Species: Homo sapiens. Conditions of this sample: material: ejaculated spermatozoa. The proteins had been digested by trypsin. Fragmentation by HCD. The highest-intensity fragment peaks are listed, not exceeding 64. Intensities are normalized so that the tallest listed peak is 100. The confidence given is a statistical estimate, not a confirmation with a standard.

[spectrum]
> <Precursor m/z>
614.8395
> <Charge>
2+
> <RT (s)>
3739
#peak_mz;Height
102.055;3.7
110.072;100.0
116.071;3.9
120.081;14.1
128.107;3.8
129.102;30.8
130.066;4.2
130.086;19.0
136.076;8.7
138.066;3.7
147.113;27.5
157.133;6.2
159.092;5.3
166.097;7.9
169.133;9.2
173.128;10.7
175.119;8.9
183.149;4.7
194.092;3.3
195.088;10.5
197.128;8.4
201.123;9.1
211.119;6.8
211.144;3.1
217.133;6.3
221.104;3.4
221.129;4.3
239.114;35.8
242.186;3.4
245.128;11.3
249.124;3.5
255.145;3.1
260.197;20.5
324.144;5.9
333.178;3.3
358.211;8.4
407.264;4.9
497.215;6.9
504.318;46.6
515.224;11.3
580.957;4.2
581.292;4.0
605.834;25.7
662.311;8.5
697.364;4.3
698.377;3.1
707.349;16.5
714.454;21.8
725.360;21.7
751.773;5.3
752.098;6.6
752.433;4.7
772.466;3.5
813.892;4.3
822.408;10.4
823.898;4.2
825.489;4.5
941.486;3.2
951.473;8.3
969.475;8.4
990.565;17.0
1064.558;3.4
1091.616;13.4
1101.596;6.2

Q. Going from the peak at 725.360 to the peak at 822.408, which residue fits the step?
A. The interval measures 97.048 and matches proline (P), residue mass 97.053.

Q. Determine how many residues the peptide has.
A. 10 amino acid residues.

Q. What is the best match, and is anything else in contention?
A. HTFEPLPFLK, near certain, 99%

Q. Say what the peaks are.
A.
m/z 110.07: immonium H
m/z 504.32: y4+
m/z 239.11: b2+
m/z 129.10: y1-H2O+
m/z 147.11: y1+
m/z 605.83: parent-H2O++
m/z 714.45: y6+
m/z 725.36: b6+
m/z 260.20: y2+
m/z 130.09: y1-NH3+
m/z 990.57: y8+
m/z 707.35: b6-H2O+
m/z 120.08: immonium F
m/z 1091.62: y9+
m/z 515.22: b4+
m/z 245.13: int PF
m/z 822.41: b7+
m/z 358.21: int LPF
m/z 969.48: b8+
m/z 951.47: b8-H2O+
m/z 497.22: b4-H2O+
m/z 211.12: a2+
m/z 217.13: int PF-CO
m/z 407.26: y3+
m/z 183.15: int PL-CO
m/z 825.49: y7-H2O+
m/z 697.36: a6+
m/z 221.13: int TF-CO
m/z 102.06: immonium E
m/z 249.12: int TF
m/z 1064.56: b9-H2O+
m/z 242.19: y2-H2O+
m/z 221.10: b2-H2O+
m/z 941.49: a8+
m/z 211.14: int PL

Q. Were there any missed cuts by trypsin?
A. None present.

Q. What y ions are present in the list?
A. y1, y2, y3, y4, y6, y8 and y9.

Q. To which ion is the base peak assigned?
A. The signal at m/z 110.072 is annotated immonium H: the immonium ion of histidine.